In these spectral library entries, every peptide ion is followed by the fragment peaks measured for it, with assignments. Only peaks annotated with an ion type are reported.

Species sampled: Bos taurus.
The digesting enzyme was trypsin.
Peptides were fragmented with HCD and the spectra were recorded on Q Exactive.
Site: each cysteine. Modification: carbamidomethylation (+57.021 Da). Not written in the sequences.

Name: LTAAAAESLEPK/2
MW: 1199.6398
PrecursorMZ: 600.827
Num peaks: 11
147.112 100 y(1)
187.144 53 a(2)
197.128 61 b(2)-H2O
215.139 57 b(2)
244.165 59 y(2)
268.165 56 b(3)-H2O
573.326 32 y(5)
773.397 50 y(7)
915.474 42 y(9)
939.465 61 b(10)-H2O
986.514 90 y(10)
Confidence in the match: very high, 99%

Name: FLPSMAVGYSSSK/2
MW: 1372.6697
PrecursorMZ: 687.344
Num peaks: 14
147.112 31 y(1)
233.165 62 a(2)
234.145 11 y(2)
261.160 16 b(2)
387.171 16 int(PSMA)
408.208 13 y(4)
445.241 100 b(4)
557.267 83 y(11)²⁺
628.297 54 y(6)
727.362 34 y(7)
798.400 38 y(8)
929.445 37 y(9)
1016.475 42 y(10)
1113.527 81 y(11)
Confidence in the match: very high, 99%